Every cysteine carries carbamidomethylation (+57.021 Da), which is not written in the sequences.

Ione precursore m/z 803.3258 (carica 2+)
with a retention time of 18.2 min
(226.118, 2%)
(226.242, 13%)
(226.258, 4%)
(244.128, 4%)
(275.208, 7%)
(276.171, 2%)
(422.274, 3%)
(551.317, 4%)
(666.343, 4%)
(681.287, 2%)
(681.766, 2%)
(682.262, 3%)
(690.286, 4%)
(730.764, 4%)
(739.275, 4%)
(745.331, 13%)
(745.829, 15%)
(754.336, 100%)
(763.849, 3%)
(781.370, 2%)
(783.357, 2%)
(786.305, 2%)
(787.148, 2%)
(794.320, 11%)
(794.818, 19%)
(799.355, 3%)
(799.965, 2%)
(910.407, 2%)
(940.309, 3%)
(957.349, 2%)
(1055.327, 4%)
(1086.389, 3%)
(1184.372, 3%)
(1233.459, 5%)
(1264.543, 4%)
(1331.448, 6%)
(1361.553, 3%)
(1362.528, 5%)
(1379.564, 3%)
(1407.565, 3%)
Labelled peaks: {"226.118": "b_2-H2O", "244.128": "b_2", "275.208": "y_2", "276.171": "internal FK", "422.274": "y_3", "551.317": "y_4", "666.343": "y_5", "681.287": "b_12-H3PO4 2+", "681.766": "y_11 2+", "682.262": "y_11 2+ M+1", "690.286": "y_12-H3PO4 2+", "730.764": "y_12-NH3 2+", "739.275": "y_12 2+", "754.336": "prec-H3PO4 2+", "781.370": "y_6", "794.320": "prec-H2O 2+", "794.818": "prec-NH3 2+", "910.407": "y_7", "940.309": "b_8", "957.349": "b_9-H3PO4", "1055.327": "b_9", "1086.389": "b_10-H3PO4", "1184.372": "b_10", "1233.459": "b_11-H3PO4", "1264.543": "y_11-H3PO4", "1331.448": "b_11", "1361.553": "b_12-H3PO4", "1362.528": "y_11", "1379.564": "y_12-H3PO4"}
Proposed sequence: KDGNNS[Phospho]EDDEFKK, probability 99%
PTMs: phosphorylation on S6
Elemental formula: C62H97N18O30P
Theoretical neutral mass: 1604.6356 Da
Error: +0.9 ppm
Share of listed intensity explained: 78%
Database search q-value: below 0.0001
Measured neutral mass: 1604.637 Da

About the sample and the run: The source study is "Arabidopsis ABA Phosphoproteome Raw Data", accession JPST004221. The analysed material came from Arabidopsis thaliana. Sample details: strain: Col-0; genotype: wild type; material: shoot; treatment: abscisic acid (ABA); dose: 50 µM; time: 90 min; extract: phosphopeptide enrichment (HAMMOC). The peptides result from digestion with trypsin. Spectra from Q Exactive, fragmentation method HCD.